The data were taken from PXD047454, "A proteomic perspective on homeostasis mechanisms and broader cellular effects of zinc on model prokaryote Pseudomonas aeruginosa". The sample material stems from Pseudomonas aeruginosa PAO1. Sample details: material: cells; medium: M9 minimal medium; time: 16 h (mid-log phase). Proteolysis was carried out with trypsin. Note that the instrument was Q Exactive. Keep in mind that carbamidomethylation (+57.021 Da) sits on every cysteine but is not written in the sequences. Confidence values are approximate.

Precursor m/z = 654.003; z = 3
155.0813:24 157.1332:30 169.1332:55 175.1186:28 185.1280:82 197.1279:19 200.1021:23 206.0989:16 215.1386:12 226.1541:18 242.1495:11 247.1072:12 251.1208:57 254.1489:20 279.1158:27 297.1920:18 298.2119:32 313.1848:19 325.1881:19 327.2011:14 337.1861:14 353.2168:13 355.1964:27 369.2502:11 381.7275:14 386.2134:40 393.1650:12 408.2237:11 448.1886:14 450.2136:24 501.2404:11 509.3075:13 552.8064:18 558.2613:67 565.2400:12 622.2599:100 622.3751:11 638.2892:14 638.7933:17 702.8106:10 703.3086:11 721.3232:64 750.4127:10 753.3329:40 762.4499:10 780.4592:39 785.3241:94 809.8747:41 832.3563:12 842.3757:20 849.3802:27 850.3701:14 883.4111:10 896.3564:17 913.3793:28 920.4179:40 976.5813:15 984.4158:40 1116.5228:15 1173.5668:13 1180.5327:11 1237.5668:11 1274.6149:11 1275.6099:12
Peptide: IALAGPVTGPVAQYGDM(ox)QR
ID confidence: 99%
PTMs: oxidation on M17; Calculated mass: 1958.9884 Da; Bonds covered: 12 of 18; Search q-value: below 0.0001; Protein match: Leucine-, isoleucine-, valine-, threonine-, and alanine-binding protein (braC, P21175); Protein positions: 32-50; Observed mass: 1958.987 Da
What each peak is:
155.0813 24 ?
157.1332 30 a2
169.1332 55 ?
175.1186 28 y1
185.1280 82 b2
197.1279 19 ?
200.1021 23 ?
206.0989 16 ?
215.1386 12 ?
226.1541 18 ?
242.1495 11 int. LAG
247.1072 12 ?
251.1208 57 ?
254.1489 20 int. GPV
279.1158 27 ?
297.1920 18 ?
298.2119 32 b3
313.1848 19 int. ALAG
325.1881 19 int. AGPV
327.2011 14 ?
337.1861 14 ?
353.2168 13 ?
355.1964 27 int. GPVT
369.2502 11 b4
381.7275 14 ?
386.2134 40 y3-CH4SO
393.1650 12 y6(2+)
408.2237 11 ?
448.1886 14 y7-H2O(2+)
450.2136 24 y3
501.2404 11 y4-CH4SO
509.3075 13 ?
552.8064 18 ?
558.2613 67 y5-CH4SO
565.2400 12 y4
622.2599 100 y5
622.3751 11 ?
638.2892 14 ?
638.7933 17 ?
702.8106 10 ?
703.3086 11 ?
721.3232 64 y6-CH4SO
750.4127 10 ?
753.3329 40 ?
762.4499 10 b9-H2O
780.4592 39 b9
785.3241 94 y6
809.8747 41 ?
832.3563 12 ?
842.3757 20 ?
849.3802 27 y7-CH4SO
850.3701 14 ?
883.4111 10 ?
896.3564 17 y7-NH3
913.3793 28 y7
920.4179 40 y8-CH4SO
976.5813 15 b11
984.4158 40 y8
1116.5228 15 ?
1173.5668 13 y11-CH4SO
1180.5327 11 y10
1237.5668 11 y11
1274.6149 11 y12-CH4SO
1275.6099 12 y12-CH4SO M+1